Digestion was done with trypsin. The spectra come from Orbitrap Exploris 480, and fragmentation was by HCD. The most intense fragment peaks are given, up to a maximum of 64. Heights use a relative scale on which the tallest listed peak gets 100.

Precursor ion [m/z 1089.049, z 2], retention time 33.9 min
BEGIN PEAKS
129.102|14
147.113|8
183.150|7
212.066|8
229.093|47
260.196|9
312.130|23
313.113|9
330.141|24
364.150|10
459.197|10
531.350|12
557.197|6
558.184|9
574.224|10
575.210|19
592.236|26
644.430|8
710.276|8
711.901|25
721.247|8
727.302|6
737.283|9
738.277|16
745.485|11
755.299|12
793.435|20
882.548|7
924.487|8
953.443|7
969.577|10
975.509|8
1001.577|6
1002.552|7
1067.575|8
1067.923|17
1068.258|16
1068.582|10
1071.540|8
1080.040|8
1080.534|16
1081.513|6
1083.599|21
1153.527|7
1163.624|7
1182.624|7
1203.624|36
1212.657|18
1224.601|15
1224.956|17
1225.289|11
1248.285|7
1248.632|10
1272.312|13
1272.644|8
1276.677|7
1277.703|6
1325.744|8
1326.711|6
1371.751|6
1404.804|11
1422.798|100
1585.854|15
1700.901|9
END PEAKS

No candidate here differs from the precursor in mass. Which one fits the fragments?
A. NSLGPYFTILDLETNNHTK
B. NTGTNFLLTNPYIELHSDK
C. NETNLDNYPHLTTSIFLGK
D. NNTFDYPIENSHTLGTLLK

Answer: D
Looking at matched b and y ions, we get 1 for A, 1 for B, 1 for C and 19 for D.

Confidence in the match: 99%
Identified fragments: 147.113 y1, 260.196 y2, 531.350 y5, 644.430 y6, 745.485 y7, 882.548 y8, 969.577 y9, 1212.657 y11, 1325.744 y12, 1422.798 y13, 711.901 y13^2, 1585.854 y14, 793.435 y14^2, 1700.901 y15, 924.487 y16^2, 229.093 b2, 330.141 b3, 592.236 b5, 755.299 b6, 129.102 y1-H2O, 1404.804 y13-H2O, 212.066 b2-NH3, 312.130 b3-H2O, 313.113 b3-NH3, 459.197 b4-H2O, 574.224 b5-H2O, 575.210 b5-NH3, 737.283 b6-H2O, 738.277 b6-NH3, 727.302 a6, 1080.040 precursor-H2O^2, 1080.534 precursor-NH3^2, 364.150 int(TFD)